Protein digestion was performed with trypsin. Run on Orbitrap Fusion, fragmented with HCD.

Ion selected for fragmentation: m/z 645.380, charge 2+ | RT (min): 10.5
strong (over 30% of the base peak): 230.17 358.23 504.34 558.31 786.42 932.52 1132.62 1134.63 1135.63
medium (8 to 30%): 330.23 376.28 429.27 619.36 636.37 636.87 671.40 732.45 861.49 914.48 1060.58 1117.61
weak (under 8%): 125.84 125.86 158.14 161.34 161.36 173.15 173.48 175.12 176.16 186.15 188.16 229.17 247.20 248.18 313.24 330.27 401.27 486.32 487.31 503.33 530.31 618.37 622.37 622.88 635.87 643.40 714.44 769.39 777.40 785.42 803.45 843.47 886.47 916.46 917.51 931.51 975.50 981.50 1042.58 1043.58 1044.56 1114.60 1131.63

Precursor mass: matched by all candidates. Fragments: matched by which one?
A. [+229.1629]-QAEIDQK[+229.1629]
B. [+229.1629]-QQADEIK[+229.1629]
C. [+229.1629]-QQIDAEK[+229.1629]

The answer is A, [+229.1629]-QAEIDQK[+229.1629]. Tally of matched b and y ions: 12 for A, 4 for B and 5 for C.

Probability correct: 0.99
Ion assignments:
376.28: y1
504.34: y2
619.36: y3
732.45: y4
861.49: y5
932.52: y6
358.23: b1
429.27: b2
558.31: b3
671.40: b4
786.42: b5
914.48: b6
486.32: y2-H2O
487.31: y2-NH3
714.44: y4-H2O
843.47: y5-H2O
769.39: b5-NH3
330.23: a1
401.27: a2
530.31: a3
643.40: a4
636.37: parent-H2O²⁺
636.87: parent-NH3²⁺
230.17: intact tag